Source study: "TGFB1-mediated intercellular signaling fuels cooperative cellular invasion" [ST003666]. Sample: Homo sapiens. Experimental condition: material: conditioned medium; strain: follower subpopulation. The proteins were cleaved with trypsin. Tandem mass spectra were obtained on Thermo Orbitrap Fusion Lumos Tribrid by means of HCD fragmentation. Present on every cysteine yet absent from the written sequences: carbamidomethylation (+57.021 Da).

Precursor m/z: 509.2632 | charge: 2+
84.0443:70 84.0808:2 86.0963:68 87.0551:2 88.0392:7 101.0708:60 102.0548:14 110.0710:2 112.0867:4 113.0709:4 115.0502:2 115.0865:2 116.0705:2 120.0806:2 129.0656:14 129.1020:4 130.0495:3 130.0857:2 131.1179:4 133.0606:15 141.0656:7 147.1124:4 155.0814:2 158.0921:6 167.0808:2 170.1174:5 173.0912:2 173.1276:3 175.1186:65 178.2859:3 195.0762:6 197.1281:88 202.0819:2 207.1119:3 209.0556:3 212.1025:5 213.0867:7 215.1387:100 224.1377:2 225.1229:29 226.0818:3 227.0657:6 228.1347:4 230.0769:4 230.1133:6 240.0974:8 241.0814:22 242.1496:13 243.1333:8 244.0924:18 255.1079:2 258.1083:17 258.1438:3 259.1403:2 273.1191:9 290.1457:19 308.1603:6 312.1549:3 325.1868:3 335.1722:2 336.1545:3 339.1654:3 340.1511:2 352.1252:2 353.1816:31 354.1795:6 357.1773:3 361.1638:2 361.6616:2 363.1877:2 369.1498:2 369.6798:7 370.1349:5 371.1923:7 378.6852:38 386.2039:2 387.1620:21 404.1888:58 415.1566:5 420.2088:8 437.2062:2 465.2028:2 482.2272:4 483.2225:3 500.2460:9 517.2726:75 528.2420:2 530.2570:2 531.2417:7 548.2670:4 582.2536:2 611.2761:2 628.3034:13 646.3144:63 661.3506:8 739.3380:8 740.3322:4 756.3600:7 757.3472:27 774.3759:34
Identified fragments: 147.1124 (y1); 363.1877 (y3); 420.2088 (y4); 548.2670 (y5); 661.3506 (y6); 244.0924 (b2); 357.1773 (b3); 129.1020 (y1-H2O); 130.0857 (y1-NH3); 258.1438 (y2-H2O); 530.2570 (y5-H2O); 531.2417 (y5-NH3); 226.0818 (b2-H2O); 227.0657 (b2-NH3); 339.1654 (b3-H2O); 340.1511 (b3-NH3); 88.0392 (a1); 84.0443 (immonium E-H2O); 84.0808 (immonium K-NH3); 86.0963 (immonium L/I); 101.0708 (immonium Q); 102.0548 (immonium E)
Assignment: DQLLQGSEK (0.85)
Theoretical neutral mass: 1016.5138 Da
Intensity explained: 24%
Protein match: Metalloproteinase inhibitor 1 (TIMP1, P01033)
Protein positions: 172-180
Taxon: Homo sapiens
Observed mass: 1016.512 Da
Specificity: one end was not made by the enzyme